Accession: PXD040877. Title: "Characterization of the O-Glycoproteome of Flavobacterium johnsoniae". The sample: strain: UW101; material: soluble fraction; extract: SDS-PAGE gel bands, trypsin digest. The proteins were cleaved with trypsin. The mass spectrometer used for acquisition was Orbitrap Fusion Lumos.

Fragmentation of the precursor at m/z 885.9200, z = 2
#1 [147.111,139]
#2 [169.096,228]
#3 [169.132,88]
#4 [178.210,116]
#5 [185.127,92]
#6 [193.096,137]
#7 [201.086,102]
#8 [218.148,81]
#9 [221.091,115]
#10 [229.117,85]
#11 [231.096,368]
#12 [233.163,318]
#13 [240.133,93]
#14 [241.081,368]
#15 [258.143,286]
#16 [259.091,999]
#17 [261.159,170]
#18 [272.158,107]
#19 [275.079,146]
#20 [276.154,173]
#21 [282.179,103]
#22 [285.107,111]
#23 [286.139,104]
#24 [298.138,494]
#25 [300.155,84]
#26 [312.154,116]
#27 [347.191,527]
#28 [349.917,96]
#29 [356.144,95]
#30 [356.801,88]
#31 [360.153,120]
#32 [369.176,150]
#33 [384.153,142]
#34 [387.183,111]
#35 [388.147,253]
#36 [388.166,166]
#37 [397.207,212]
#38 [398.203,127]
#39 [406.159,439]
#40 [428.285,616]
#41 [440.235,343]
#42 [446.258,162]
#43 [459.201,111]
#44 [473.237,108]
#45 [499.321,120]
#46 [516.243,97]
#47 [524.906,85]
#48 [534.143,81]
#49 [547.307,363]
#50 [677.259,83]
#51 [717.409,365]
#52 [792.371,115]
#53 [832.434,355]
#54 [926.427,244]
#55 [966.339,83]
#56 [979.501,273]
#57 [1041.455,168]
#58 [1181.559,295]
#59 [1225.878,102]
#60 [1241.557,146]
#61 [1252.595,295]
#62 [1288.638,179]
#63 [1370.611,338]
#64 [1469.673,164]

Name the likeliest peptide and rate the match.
{"EEFLASDFN(deam)GITVAEK": 0.99}

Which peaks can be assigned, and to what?
147.111 [y1] | 276.154 [y2] | 347.191 [y3] | 446.258 [y4] | 547.307 [y5] | 717.409 [y7] | 832.434 [y8] | 979.501 [y9] | 1181.559 [y11] | 1252.595 [y12] | 259.091 [b2] | 406.159 [b3] | 258.143 [y2-H2O] | 241.081 [b2-H2O] | 388.147 [b3-H2O] | 231.096 [a2] | 185.127 [internal-LA] | 201.086 [internal-AE] | 233.163 [internal-FL-CO] | 261.159 [internal-FL] | 272.158 [internal-LAS] | 286.139 [internal-N(deam)GI] | 300.155 [internal-VAE] | 387.183 [internal-LASD]